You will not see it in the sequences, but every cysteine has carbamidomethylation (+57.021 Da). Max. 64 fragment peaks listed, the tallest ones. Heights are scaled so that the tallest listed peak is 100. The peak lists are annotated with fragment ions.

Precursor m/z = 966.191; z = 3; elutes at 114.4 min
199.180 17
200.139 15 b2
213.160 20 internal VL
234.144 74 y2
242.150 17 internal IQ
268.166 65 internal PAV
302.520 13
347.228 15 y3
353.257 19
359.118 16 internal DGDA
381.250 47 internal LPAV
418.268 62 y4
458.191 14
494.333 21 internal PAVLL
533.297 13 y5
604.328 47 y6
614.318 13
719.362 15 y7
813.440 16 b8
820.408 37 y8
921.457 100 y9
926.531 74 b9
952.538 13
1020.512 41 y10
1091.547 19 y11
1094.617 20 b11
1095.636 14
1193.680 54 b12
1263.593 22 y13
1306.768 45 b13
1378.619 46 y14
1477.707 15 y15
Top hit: AKIGDSIQLPAVLLVDGDAVTTDADALSK (99%)
Chemical formula: C126H214N32O45 | Theoretical neutral mass: 2895.5441 Da | Intensity explained: 90% | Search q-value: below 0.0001 | Observed mass: 2895.551 Da | Residues the ladder does not order: A1-K2, I3-Q8, P10-A11, G17-D18, S28-K29

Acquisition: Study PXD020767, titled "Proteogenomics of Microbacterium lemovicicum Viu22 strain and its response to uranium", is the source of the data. The sample is from Microbacterium sp. LEw-1055. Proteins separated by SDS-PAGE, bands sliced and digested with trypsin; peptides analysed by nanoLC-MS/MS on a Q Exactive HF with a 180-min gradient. Experimental condition: strain: Viu22. The digestion used trypsin. The instrument was Q Exactive HF.